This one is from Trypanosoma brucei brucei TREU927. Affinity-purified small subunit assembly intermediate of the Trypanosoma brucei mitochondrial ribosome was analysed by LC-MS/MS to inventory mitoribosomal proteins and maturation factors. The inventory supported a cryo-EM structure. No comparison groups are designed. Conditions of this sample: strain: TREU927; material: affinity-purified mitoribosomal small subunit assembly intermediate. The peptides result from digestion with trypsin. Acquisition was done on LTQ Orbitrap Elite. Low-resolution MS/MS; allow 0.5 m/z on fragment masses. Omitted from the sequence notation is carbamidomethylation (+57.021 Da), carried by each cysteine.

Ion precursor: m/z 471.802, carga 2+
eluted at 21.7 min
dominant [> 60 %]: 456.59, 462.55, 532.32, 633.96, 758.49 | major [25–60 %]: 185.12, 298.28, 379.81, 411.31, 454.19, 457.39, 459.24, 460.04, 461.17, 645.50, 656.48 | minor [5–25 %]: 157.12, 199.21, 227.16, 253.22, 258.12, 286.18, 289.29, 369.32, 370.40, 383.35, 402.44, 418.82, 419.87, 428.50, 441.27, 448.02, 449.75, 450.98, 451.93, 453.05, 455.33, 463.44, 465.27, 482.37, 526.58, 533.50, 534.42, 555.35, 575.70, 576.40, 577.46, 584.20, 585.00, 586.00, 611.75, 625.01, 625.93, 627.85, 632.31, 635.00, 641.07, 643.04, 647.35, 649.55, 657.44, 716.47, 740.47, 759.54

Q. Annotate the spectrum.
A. y(3) 289.29; y(6) 532.32; y(7) 645.50; y(8) 758.49; y(8)(2+) 379.81; b(2) 185.12; b(3) 298.28; b(4) 411.31; b(5) 482.37; y(8)-H2O 740.47; a(2) 157.12; a(4) 383.35; parent-H2O(2+) 462.55; y(6) 13C 533.50; y(8) 13C 759.54

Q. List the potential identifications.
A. IALIATAAAK
Assignment confidence: 0.99